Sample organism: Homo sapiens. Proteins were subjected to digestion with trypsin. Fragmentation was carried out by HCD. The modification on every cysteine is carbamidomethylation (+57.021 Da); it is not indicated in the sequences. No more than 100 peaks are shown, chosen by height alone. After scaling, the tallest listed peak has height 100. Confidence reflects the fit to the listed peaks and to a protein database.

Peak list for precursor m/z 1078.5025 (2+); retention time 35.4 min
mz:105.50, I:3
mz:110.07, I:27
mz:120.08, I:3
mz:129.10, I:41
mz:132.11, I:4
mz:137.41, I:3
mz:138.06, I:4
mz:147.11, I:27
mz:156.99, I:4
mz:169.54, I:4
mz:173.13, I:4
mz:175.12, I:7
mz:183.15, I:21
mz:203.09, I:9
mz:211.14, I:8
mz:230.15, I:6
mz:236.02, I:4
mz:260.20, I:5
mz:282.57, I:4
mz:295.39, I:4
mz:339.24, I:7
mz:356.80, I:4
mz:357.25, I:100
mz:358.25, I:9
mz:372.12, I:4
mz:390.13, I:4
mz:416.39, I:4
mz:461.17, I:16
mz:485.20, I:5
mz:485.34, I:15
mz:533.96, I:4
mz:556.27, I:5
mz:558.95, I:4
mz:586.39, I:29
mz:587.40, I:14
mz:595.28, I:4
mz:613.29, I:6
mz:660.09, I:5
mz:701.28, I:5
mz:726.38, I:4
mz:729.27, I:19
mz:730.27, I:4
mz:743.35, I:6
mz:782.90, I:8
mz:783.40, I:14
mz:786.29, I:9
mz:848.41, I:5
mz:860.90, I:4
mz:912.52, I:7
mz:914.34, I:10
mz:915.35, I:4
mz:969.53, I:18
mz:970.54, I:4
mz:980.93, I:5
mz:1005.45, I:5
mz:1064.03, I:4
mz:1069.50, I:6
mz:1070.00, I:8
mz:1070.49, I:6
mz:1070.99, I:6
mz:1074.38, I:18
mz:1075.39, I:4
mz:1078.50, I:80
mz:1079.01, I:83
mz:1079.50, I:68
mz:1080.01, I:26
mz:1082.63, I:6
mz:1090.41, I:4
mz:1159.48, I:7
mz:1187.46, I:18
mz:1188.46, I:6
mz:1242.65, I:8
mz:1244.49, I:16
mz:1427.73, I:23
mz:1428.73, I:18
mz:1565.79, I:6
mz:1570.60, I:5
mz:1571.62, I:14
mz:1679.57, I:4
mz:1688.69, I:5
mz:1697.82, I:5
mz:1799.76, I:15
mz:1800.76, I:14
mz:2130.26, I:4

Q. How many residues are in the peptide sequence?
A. The peptide is 19 residues long.

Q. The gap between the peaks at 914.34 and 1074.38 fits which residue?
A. Subtraction gives 160.04, which matches the residue mass of cysteine (C) with carbamidomethylation (160.03).

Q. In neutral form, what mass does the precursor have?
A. (m/z − 1.00728) × 2 = 2154.990 Da.

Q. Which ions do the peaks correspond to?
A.
y1 +K: 147.11
y2 +I: 260.20
y3 +P: 357.25
y4 +K: 485.34
y5 +T: 586.39
y8 +PND: 912.52
y9 +G: 969.53
y10 +L: 1082.63
y11 +C: 1242.65
y13 +GQ: 1427.73
y14^2 +H: 782.90
y15^2 +M: 848.41
b2 +AM: 203.09
b4 +EE: 461.17
b6 +MH: 729.27
b7 +G: 786.29
b8 +Q: 914.34
b9 +C: 1074.38
b10 +L: 1187.46
b11 +G: 1244.49
b14 +PND: 1570.60
b16 +TK: 1799.76
b18^2 +PI: 1005.45
y1-H2O: 129.10
y3-H2O: 339.24
a6: 701.28
prec-H2O^2: 1069.50
prec-NH3^2: 1070.00
prec^2: 1078.50
int. PI-CO: 183.15
int. PI: 211.14
int. TK: 230.15
int. MEE-H2O: 372.12
int. MEE: 390.13
int. PNDTK: 556.27
immonium H: 110.07
y3 M+1: 358.25
y5 M+1: 587.40
b6 M+1: 730.27
y14^2 M+1: 783.40
b8 M+1: 915.35
y9 M+1: 970.54
b9 M+1: 1075.39
prec^2 M+1: 1079.01
prec^2 M+2: 1079.50
prec^2 M+3: 1080.01
b10 M+1: 1188.46
y13 M+1: 1428.73
b16 M+1: 1800.76

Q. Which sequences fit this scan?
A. AMEEMHGQCLGPNDTKPIK, probability 0.99

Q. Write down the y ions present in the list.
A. y1, y2, y3, y4, y5, y8, y9, y10, y11, y13, y14 and y15.

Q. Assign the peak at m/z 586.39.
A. The identity of the m/z 586.39 peak is y5: the last 5 residues (TKPIK), charge 1+.